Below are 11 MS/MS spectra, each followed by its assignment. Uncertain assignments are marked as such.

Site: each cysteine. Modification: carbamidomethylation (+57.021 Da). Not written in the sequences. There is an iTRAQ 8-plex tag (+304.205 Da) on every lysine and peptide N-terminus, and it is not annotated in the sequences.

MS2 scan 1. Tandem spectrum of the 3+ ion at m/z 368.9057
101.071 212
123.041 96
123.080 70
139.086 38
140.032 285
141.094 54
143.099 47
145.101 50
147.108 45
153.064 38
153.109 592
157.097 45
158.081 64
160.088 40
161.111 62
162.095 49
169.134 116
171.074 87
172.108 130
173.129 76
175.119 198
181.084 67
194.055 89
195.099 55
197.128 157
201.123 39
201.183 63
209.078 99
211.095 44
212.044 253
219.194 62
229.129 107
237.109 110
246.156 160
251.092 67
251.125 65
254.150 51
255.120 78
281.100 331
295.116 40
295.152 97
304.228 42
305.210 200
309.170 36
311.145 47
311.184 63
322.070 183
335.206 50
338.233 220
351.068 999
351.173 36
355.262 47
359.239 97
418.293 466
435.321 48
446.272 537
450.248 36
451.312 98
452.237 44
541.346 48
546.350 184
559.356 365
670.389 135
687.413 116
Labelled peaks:
175.119	y1 +R
246.156	y2 +A
359.239	y3 +I
446.272	y4 +S
559.356	y5 +L
687.413	y6 +Q
418.293	b1 +L
546.350	b2 +Q
229.129	y2-NH3
541.346	y5-H2O
670.389	y6-NH3
335.206	y6-H2O^2
101.071	imm Q
305.210	tag ion
Interpretation: LQLSIAR
Confidence: probable, 95%

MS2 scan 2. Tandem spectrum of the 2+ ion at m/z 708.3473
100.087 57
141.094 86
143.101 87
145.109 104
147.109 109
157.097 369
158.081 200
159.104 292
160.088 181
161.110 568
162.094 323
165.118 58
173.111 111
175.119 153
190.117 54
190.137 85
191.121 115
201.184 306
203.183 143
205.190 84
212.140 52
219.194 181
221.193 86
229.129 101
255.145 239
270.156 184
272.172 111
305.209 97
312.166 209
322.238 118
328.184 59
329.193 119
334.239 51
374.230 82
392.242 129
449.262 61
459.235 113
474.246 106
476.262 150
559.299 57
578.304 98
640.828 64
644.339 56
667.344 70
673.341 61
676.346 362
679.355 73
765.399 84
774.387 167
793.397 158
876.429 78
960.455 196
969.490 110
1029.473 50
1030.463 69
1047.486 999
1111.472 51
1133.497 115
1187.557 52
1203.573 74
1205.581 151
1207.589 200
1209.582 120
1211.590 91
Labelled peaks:
175.119	y1 +R
272.172	y2 +P
329.193	y3 +G
476.262	y4 +F
392.242	b1 +S
449.262	b2 +G
578.304	b3 +E
679.355	b4 +T
793.397	b5 +N
255.145	y2-NH3
312.166	y3-NH3
459.235	y4-NH3
559.299	y5-CH4SO
673.341	y6-CH4SO
774.387	y7-CH4SO
960.455	y9-CH4SO
876.429	b6-CH4SO
765.399	a5
676.346	parent-CH4SO^2
Interpretation: SGETNM[+15.9949]FGPR
Confidence: confident, 99%

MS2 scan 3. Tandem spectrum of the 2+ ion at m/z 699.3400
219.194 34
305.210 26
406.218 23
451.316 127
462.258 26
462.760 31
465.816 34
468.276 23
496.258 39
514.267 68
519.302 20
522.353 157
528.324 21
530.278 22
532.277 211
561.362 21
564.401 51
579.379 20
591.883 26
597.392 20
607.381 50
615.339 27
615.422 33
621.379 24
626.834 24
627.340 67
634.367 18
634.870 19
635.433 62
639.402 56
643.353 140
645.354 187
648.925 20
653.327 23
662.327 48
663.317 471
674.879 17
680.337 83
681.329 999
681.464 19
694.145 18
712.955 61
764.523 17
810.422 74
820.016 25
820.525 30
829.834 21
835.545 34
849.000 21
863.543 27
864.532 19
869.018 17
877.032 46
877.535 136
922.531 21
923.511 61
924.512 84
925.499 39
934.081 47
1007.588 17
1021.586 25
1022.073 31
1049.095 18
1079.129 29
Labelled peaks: none made
Interpretation: no confident match

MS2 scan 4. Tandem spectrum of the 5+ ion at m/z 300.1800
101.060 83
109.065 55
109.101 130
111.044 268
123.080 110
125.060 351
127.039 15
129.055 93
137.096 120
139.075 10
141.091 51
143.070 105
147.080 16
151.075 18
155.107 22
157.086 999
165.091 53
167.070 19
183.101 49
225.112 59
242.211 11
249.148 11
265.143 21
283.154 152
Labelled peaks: none made
Interpretation: unknown

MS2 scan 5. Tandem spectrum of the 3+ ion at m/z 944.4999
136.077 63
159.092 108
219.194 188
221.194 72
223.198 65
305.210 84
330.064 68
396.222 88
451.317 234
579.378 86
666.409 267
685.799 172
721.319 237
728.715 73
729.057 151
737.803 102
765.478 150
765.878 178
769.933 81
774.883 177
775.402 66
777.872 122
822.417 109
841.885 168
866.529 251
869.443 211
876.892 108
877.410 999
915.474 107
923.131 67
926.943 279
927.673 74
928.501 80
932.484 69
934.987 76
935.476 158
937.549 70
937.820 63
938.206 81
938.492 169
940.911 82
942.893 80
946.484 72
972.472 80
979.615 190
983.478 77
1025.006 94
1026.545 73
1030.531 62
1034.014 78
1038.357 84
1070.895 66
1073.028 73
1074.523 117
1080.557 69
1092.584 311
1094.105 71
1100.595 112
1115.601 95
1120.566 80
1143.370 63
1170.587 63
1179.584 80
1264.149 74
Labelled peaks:
451.317	y1 +K
579.378	y2 +Q
666.409	y3 +S
765.478	y4 +V
866.529	y5 +T
979.615	y6 +L
1030.531	b6-CH4SO
938.492	parent-H2O^3
159.092	imm W
Interpretation: WNDQM[+15.9949]VEM[+15.9949]ALQAVLTVSQK
Confidence: probable, 90%

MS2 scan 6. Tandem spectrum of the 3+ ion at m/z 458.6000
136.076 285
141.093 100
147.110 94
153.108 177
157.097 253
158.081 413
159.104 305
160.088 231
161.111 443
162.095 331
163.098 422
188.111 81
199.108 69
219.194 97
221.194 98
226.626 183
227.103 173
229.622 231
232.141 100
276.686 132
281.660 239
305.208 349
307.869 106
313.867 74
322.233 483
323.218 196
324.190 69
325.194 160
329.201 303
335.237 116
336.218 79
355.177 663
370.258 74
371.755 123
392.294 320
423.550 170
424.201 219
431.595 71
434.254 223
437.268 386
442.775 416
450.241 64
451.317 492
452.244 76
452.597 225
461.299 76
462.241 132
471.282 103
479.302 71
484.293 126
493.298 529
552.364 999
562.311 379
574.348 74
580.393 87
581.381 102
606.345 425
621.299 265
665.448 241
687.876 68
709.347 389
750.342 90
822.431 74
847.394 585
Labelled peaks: none made
Interpretation: not identified

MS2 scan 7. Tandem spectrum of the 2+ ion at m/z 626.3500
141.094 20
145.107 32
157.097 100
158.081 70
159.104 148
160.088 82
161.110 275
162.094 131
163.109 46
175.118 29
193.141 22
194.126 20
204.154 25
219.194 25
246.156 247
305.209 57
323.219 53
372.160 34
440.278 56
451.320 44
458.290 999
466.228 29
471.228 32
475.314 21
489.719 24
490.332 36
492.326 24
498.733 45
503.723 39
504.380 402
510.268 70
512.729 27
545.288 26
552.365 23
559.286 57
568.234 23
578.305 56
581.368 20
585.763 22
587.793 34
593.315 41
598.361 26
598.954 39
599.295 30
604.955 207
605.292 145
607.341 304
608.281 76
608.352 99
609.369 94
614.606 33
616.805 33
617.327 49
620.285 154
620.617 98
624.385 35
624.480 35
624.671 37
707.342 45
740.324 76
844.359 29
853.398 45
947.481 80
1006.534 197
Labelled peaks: none made
Interpretation: unidentified

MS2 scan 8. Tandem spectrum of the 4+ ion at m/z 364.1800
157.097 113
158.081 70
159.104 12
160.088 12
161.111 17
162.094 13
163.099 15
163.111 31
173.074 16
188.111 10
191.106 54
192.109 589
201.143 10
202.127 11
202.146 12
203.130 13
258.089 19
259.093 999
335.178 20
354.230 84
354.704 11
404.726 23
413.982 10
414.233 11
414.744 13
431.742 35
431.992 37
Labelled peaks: none made
Interpretation: not identified

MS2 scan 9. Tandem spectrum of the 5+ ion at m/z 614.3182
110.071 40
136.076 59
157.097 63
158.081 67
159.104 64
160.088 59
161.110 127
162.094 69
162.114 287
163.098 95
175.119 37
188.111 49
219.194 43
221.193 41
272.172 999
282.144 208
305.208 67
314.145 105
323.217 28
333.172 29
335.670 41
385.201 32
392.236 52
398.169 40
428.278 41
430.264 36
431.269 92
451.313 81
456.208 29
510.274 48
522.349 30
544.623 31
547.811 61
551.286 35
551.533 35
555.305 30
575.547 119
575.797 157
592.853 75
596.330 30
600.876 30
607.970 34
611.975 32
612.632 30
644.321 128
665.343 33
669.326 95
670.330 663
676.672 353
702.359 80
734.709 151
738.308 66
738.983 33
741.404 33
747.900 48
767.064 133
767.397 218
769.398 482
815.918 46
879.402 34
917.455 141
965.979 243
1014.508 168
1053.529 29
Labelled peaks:
175.119	y1 +R
272.172	y2 +P
669.326	y6
702.359	y16^3
734.709	y17^3 +P
767.064	y18^3 +P
555.305	b2 +SY
670.330	b3 +D
769.398	b4 +V
741.404	a4
110.071	imm H
136.076	imm Y
767.397	y18^3+i
Interpretation: SYDVPPPTVDKTSEHHPANDPR
Confidence: probable, 90%

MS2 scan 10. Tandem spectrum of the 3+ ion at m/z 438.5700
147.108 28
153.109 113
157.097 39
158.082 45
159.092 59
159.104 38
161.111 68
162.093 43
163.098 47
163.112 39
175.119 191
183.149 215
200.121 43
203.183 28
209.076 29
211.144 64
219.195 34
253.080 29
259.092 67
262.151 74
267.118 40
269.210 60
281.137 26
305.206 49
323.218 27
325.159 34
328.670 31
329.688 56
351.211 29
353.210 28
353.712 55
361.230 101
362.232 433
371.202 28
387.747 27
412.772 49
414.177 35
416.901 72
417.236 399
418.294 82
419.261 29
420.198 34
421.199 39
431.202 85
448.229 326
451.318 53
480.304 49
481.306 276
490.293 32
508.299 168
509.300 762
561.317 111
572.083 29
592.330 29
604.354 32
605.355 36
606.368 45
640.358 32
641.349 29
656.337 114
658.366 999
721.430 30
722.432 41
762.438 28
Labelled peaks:
175.119	y1 +R
262.151	y2 +S
448.229	y3 +W
561.317	y4 +I
658.366	y5 +P
329.688	y5^2
362.232	b1 +G
509.300	b2 +F
656.337	b3 +M[+15.9949]
431.202	y3-NH3
640.358	y5-H2O
481.306	a2
417.236	parent-CH4SO^3
183.149	int. PI-CO
211.144	int. PI
159.092	imm W
Interpretation: GFM[+15.9949]PIWSR
Confidence: confident, 98%

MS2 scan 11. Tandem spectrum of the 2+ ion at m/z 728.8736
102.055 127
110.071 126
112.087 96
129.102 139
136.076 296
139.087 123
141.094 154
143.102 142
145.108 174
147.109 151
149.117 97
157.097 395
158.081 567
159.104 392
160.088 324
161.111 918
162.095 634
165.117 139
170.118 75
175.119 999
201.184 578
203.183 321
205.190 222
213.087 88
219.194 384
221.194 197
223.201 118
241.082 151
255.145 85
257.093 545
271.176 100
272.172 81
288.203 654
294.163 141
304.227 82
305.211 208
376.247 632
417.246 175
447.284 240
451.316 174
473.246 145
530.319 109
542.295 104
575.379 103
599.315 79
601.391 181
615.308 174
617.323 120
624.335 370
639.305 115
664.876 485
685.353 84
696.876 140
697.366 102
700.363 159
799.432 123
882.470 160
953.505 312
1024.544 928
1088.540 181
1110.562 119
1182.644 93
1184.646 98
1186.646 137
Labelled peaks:
175.119	y1 +R
417.246	y3 +IE
617.323	y5 +AE
376.247	b1 +A
447.284	b2 +A
599.315	y5-H2O
700.363	y6-CH4SO
799.432	y7-CH4SO
530.319	b3-CH4SO
696.876	parent-CH4SO^2
102.055	imm E
112.087	imm R-NH3
305.211	tag ion
Interpretation: AAM[+15.9949]VM[+15.9949]AEIER
Confidence: possible, 50%

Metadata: Taxonomy: Phaeodactylum tricornutum. Digestion was done with trypsin. Spectra from LTQ Orbitrap Velos.